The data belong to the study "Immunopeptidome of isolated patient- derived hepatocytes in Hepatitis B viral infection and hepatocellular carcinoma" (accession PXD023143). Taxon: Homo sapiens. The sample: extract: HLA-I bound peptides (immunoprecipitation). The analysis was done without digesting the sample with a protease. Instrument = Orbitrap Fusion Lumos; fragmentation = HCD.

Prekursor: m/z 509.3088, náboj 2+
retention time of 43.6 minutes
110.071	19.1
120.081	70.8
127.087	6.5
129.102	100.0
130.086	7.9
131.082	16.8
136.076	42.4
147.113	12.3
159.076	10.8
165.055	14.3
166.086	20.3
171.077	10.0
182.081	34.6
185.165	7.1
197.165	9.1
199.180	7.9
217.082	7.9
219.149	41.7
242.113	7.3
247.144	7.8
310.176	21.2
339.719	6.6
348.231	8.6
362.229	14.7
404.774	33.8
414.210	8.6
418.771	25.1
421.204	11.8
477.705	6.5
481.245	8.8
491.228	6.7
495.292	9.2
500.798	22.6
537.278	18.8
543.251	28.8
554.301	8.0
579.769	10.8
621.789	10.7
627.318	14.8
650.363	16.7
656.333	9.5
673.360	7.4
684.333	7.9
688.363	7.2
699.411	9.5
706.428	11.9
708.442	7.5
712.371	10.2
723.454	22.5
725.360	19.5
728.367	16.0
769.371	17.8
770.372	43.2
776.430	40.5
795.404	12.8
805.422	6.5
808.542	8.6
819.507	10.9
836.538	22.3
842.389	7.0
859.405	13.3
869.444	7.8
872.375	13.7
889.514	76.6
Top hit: KLERPVIY (confidence 98%)
Modifications: none; Precursor error: +1.2 ppm; Explained intensity: 29%; Species: Homo sapiens; Precursor neutral mass: 1016.603 Da
Peak assignments:
m/z 182.081: y1
m/z 776.430: y6
m/z 889.514: y7
m/z 723.454: b6
m/z 362.229: b6(2+)
m/z 836.538: b7
m/z 418.771: b7(2+)
m/z 706.428: b6-17
m/z 819.507: b7-17
m/z 808.542: a7
m/z 500.798: precursor-17(2+)
m/z 136.076: immonium Y